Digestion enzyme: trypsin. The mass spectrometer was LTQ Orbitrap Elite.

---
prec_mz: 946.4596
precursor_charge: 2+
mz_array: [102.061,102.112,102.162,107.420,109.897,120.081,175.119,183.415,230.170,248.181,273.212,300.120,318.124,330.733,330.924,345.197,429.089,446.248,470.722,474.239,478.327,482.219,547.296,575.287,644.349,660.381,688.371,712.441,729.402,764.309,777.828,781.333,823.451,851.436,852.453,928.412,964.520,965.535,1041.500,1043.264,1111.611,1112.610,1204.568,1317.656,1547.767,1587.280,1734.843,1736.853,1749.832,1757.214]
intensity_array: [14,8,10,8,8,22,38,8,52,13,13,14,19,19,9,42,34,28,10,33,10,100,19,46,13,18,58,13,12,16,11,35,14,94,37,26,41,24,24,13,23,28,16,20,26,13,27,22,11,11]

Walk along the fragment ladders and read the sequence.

The precursor ion at m/z 946.4596 carries charge 2+, so its neutral mass is 1890.905 Da.

y-ion series, C-terminus onward, starting at 19.018 (water plus a proton):
y1 175.119: +156.101 = R
y3 482.219: +307.100 = a gap, perhaps C(+57.02) + F
y 781.333: +299.114 = a gap, left open
y 928.412: +147.079 = F
Mass difference, last y ion to MH+: 963.50 = a gap, left open

The b series goes from the N-terminus, and its starting value is a proton (1.007):
b1 345.197: +344.190 = D with the terminal +229.16
b2 474.239: +129.042 = E
b3 575.287: +101.048 = T
b4 688.371: +113.084 = L/I
b5 851.436: +163.065 = Y
b6 964.520: +113.084 = L/I

Sequence with mass gaps: [+229.1629]-DETLYLF[299.114 Da][307.100 Da]R. Leu and Ile weigh the same, so both are written L.

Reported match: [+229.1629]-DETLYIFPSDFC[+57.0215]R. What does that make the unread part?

299.114 = PSD (calculated 299.112)
307.100 = FC[+57.0215] (calculated 307.099)
The whole peptide comes to 1890.902 Da, against 1890.905 measured.

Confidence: near certain
Peak labels: immonium F 120.081, y1 175.119, intact tag 230.170, internal-PSD 300.120, y2-NH3 318.124, b1 345.197, a2 446.248, b2 474.239, y3 482.219, a3 547.296, b3 575.287, a4 660.381, b4 688.371, y6-NH3 764.309, y6 781.333, b5 851.436, y7 928.412, b6 964.520